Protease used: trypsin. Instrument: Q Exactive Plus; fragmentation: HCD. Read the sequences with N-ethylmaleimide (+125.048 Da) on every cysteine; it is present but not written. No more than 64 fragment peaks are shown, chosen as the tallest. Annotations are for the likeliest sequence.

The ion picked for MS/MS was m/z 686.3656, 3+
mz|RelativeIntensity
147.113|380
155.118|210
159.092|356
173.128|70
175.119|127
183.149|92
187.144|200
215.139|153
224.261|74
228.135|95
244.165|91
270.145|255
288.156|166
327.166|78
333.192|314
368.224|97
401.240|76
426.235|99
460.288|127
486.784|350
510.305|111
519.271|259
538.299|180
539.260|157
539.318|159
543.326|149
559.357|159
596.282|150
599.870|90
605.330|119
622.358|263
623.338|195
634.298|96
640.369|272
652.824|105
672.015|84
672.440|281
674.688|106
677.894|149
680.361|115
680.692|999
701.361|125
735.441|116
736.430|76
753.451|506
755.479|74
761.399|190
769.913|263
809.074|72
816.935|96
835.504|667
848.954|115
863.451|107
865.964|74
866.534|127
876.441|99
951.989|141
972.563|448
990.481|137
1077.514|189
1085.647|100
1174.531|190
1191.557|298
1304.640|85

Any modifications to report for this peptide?
Yes. On the peptide: an acetaldehyde adduct on the N-terminus.

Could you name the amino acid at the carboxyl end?
K, lysine.

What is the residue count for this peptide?
Number of residues: 17.

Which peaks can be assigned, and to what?
- y1+, 147.113
- b1+, 155.118
- imm W, 159.092
- int. LT-CO, 187.144
- int. LT, 215.139
- int. LN, 228.135
- b3+, 327.166
- y2+, 333.192
- b7-H2O++, 368.224
- b4+, 426.235
- y3+, 519.271
- y8++, 539.260
- b5+, 539.318
- y9++, 596.282
- b6-H2O+, 622.358
- b6-NH3+, 623.338
- y4+, 634.298
- b6+, 640.369
- y10++, 652.824
- parent-H2O+++, 680.361
- parent-NH3+++, 680.692
- b7-H2O+, 735.441
- b7-NH3+, 736.430
- b7+, 753.451
- b14-NH3++, 761.399
- b14++, 769.913
- y14++, 865.964
- b8+, 866.534
- y6+, 876.441
- y16++, 951.989
- y7+, 990.481
- y8+, 1077.514
- y9-NH3+, 1174.531
- y9+, 1191.557
- y10+, 1304.640

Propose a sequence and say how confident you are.
1. (+26)-KGDVLTLLNSNNKDWWK	highly likely, 90%

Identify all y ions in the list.
y1, y2, y3, y4, y6, y7, y8, y9, y10, y14 and y16.

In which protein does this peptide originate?
Spectrin alpha chain (alpha-Spec, P13395), residues 993 to 1009.

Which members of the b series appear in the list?
b1, b3, b4, b5, b6, b7, b8 and b14.

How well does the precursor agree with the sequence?
The m/z should be 686.3653 in theory, so the error is +0.4 ppm.